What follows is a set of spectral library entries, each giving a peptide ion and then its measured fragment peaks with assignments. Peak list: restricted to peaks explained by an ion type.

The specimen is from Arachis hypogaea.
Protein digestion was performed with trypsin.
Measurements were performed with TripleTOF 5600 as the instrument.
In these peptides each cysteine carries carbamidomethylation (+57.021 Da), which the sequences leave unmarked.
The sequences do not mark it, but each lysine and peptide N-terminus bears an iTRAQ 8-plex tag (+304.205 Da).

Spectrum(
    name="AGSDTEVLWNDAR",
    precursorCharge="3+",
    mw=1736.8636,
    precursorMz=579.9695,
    peak_mz=[175.117, 246.153, 305.212, 376.246, 433.278, 458.199, 475.223, 635.328, 644.274, 661.315, 736.383, 774.382, 847.411, 865.420, 873.469, 964.488],
    y=[462, 462, 479, 518, 105, 106, 308, 115, 172, 999, 201, 317, 134, 499, 499, 184],
    ann=["y1", "y2", "tag ion", "b1", "b2", "y4-NH3", "y4", "b4", "y5-NH3", "y5", "b5", "y6", "b6-H2O", "b6", "y7", "b7"]
)
Confidence: 0.99

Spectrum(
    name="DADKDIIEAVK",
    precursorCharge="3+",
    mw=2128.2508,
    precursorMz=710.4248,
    peak_mz=[420.243, 451.322, 491.281, 550.387, 568.310, 606.293, 621.423, 732.464, 1153.651, 1379.805, 1508.865, 1579.901, 2129.279],
    y=[418, 999, 128, 172, 158, 230, 259, 221, 729, 276, 287, 299, 979],
    ann=["b1", "y1", "b2", "y2", "b5-H2O 2+", "b3", "y3", "y4-H2O", "b5", "b7", "b8", "b9", "parent"]
)
Confidence: 0.99

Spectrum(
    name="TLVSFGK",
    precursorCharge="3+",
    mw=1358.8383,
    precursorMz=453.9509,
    peak_mz=[328.212, 378.263, 406.255, 451.317, 491.347, 501.333, 508.335, 519.344, 590.409, 600.390, 618.417, 655.404, 687.439, 705.436, 742.427],
    y=[27, 44, 652, 192, 193, 279, 911, 999, 67, 20, 246, 133, 207, 89, 108],
    ann=["y3 2+", "a1", "b1", "y1", "a2", "b2-H2O", "y2", "b2", "a3", "b3-H2O", "b3", "y3", "b4-H2O", "b4", "y4"]
)
Confidence: 0.99